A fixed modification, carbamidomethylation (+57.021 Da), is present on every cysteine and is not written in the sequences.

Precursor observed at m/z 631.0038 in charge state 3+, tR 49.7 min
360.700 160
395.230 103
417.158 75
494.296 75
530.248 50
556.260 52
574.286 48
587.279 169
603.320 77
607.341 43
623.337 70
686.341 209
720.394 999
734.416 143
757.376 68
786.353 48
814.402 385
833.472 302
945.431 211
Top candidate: (fo)-WAMLGVAGMLLPEVFTK - probable, 90%
Elemental formula: C89H139N19O22S2; Theoretical neutral mass: 1889.9783 Da; Precursor mass error: +5.9 ppm; Explained intensity: 84%; Source protein: Chlorophyll a-b binding protein 4, chloroplastic (LHCA4, P27521); Residues: 102-118; Measured neutral mass: 1889.990 Da; Stretches of unproven order: W1-M3, G5-V6, F15-K17
Assignments: 720.394 y6; 814.402 b8; 833.472 y7; 945.431 b9; 686.341 b6; 360.700 y6++; 395.230 y3; 494.296 y4; 417.158 b3; 623.337 y5; 757.376 b7; 530.248 b4; 574.286 internal PEVFT

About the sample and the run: Species of origin: Arabidopsis thaliana. Digested with trypsin. For these measurements the instrument was Q Exactive.